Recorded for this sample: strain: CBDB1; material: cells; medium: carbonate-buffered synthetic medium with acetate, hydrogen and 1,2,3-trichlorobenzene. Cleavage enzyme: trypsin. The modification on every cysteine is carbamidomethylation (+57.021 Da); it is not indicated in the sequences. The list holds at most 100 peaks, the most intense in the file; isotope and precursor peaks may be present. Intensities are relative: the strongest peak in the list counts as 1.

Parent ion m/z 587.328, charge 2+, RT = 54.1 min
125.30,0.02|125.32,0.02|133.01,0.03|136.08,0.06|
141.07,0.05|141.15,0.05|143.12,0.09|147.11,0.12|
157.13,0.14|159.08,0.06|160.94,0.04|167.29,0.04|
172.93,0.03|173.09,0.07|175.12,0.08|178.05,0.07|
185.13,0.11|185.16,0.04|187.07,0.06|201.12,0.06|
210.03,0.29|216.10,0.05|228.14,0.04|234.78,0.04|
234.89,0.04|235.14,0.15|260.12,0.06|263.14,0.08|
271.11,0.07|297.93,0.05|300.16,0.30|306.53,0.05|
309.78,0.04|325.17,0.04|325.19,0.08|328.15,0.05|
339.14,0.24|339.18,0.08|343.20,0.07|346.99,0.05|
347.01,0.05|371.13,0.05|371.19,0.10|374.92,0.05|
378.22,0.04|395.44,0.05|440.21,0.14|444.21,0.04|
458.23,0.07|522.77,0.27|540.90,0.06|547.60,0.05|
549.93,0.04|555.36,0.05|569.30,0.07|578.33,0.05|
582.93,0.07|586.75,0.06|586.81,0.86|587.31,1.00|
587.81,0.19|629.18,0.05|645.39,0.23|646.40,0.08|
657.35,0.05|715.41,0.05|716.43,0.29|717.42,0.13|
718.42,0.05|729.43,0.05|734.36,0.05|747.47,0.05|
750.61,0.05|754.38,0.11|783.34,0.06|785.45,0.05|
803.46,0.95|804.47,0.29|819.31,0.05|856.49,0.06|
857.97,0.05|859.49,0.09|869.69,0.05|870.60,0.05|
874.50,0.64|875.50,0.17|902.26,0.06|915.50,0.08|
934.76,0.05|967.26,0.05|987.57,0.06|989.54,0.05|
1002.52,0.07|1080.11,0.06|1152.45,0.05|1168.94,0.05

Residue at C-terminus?
Lysine (K)

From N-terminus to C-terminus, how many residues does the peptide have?
Its length is 12 residues.

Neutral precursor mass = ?
It comes to 1172.641 Da, via (m/z − 1.00728) × 2.

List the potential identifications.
{"ADLASASQGLIK": 0.99}

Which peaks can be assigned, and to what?
y1+ at 147.11; a2+ at 159.08; b2+ at 187.07; b3+ at 300.16; a4+ at 343.20; b4+ at 371.19; b5-H2O+ at 440.21; b5+ at 458.23; prec-H2O++ at 578.33; y6+ at 645.39; y6+ iso1 at 646.40; y7+ at 716.43; y8-H2O+ at 785.45; y8+ at 803.46; y8+ iso1 at 804.47; y9-H2O+ at 856.49; y9+ at 874.50; y9+ iso1 at 875.50

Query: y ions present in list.
y1, y6, y7, y8 and y9.

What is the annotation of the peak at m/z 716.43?
Peak m/z 716.43 -> y7+: the last 7 residues (ASQGLIK), charge 1+.

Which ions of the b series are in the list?
b2, b3, b4 and b5.